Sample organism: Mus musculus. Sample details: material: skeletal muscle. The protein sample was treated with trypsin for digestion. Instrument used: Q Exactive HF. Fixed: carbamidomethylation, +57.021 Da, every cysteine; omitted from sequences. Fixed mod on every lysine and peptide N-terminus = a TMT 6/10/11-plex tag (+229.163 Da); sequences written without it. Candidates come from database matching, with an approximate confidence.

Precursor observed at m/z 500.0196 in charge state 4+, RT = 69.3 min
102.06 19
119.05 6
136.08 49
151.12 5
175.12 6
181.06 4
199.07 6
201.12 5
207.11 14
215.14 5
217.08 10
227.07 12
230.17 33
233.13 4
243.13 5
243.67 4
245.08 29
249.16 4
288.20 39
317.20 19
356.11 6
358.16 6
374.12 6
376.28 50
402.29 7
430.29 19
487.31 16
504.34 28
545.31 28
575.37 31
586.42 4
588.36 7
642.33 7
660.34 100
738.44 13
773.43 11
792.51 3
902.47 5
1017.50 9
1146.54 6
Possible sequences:
* SIDDLEDELYAQK (firm, 99%)
Molecular formula: C82[13C]8H143N17[15N]2O31; Monoisotopic mass: 1996.0406 Da; Error: +4.3 ppm; Bond coverage: 12 of 12; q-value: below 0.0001
Peak annotations:
660.34  b4
376.28  y1
136.08  imm. Y
230.17  intact tag
575.37  y3
245.08  internal-ED
504.34  y2
545.31  b3
102.06  imm. E
317.20  b1
430.29  b2
487.31  y2-NH3
738.44  y4
227.07  internal-ED-H2O
773.43  b5
217.08  internal-ED-CO
1017.50  b7
642.33  b4-H2O
402.29  a2
358.16  internal-DLE
356.11  internal-EDE-H2O
374.12  internal-EDE
1146.54  b8
902.47  b6
243.13  internal-LE
215.14  internal-LE-CO